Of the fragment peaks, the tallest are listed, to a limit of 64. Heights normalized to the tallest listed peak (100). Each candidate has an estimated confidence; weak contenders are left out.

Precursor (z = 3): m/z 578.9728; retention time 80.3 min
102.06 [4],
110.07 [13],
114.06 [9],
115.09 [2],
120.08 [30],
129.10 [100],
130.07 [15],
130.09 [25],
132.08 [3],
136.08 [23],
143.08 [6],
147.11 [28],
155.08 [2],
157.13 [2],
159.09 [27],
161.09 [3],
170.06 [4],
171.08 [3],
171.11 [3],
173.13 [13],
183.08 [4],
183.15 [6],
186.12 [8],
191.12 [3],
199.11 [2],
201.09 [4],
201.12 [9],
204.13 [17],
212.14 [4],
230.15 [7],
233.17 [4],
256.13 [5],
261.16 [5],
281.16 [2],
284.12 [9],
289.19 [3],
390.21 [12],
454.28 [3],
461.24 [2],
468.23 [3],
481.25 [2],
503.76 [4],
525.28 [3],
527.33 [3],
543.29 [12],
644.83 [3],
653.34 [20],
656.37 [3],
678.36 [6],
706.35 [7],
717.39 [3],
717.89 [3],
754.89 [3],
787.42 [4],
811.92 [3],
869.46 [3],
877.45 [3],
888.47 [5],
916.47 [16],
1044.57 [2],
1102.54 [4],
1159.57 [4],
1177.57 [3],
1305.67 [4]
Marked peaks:
129.10 y1-H2O
120.08 immonium F
147.11 y1
159.09 immonium W
130.09 y1-NH3
653.34 y10++
204.13 y2
390.21 y3
114.06 b1
284.12 b3-H2O
186.12 y2-H2O
1305.67 y10
183.08 b2-H2O
102.06 immonium E
201.09 b2
787.42 int PLSRFW
717.89 y11++ M+1
644.83 y10-NH3++
717.39 y11++
454.28 int PLSR
Sequences that fit:
1. (ac)-ASTKPLSRFWEWGK [99%]
Intensity explained: 58%; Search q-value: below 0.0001; Observed mass: 1733.897 Da

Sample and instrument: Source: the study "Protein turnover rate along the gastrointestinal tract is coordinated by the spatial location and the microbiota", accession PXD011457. Organism of origin: Mus musculus. The study measures protein turnover and expression of intestinal epithelial cell proteins in mice by in vivo stable isotope labelling over time. Five intestinal segments are compared, and germ-free mice are compared with conventionally raised mice. Conditions of this sample: fraction: SAX fraction pH 3. Cleavage enzyme: trypsin. Fragmentation used: HCD.